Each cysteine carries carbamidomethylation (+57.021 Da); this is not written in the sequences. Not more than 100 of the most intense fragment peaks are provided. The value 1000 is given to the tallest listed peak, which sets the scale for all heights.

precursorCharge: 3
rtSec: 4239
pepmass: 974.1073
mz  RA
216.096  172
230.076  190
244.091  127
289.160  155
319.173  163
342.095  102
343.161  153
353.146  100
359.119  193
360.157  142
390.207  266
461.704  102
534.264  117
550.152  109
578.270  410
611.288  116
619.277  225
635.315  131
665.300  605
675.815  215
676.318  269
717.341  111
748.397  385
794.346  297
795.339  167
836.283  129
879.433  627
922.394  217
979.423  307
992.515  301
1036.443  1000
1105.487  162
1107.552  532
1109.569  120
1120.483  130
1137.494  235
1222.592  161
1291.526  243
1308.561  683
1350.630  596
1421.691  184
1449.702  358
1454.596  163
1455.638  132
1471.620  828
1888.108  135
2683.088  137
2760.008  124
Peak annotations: internal NT = 216.096, internal DN = 230.076, internal NE = 244.091, y(2) = 289.160, internal LDN = 343.161, internal DNE = 359.119, internal MLD = 360.157, y(3) = 390.207, y(8)^2+ = 461.704, b(4) = 534.264, y(5) = 578.270, b(5) = 635.315, y(6) = 665.300, b(11)^2+ = 675.815, b(11)^2+ isotope = 676.318, b(6) = 748.397, y(7) = 794.346, b(7) = 879.433, y(8) = 922.394, y(9) = 979.423, b(8) = 992.515, y(10) = 1036.443, b(9) = 1107.552, y(11) = 1137.494, y(13)-NH3 = 1291.526, y(13) = 1308.561, b(11) = 1350.630, b(12) = 1449.702, y(14)-NH3 = 1454.596, y(14) = 1471.620
Hits:
1) ERFTTIMLDNEVYGNTGGQESGMTNR, 0.98
PTMs: none
Formula: C120H190N36O45S2
Monoisotopic mass: 2919.3127 Da
Precursor mass error: -4.3 ppm
Explained intensity: 80%
Bonds covered: 18 of 25
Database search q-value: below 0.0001
Protein match: 2-oxoacid:ferredoxin oxidoreductase, beta subunit (forB, A0A0K2G8D4)
Position in protein: 148-173
Residues whose order the peaks leave open: E1-T4, N10-E11, G14-N15, G22-M23, N25-R26

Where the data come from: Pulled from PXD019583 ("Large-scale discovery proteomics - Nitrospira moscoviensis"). The sample was prepared from Nitrospira moscoviensis. Digest: trypsin. The mass spectrometer was Q Exactive.